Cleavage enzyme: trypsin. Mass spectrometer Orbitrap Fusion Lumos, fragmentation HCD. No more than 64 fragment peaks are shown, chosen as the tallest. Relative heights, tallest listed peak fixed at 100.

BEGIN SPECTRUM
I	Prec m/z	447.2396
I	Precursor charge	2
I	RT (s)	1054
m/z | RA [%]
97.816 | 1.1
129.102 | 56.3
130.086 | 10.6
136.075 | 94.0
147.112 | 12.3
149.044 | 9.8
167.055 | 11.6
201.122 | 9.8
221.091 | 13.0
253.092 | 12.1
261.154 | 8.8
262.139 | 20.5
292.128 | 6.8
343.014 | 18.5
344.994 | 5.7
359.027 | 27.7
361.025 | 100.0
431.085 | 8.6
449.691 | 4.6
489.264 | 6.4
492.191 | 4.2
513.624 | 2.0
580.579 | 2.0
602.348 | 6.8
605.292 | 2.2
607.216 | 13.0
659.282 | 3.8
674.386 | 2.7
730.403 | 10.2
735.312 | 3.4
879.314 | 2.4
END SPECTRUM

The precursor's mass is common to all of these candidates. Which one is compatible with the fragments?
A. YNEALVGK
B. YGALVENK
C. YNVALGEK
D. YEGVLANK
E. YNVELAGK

Answer: B

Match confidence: very strong
Annotation:
y1-18: 129.102
y1-17: 130.086
immonium Y: 136.075
y1: 147.112
b2: 221.091
y2: 261.154
b3: 292.128
y4: 489.264
y5: 602.348
y7: 730.403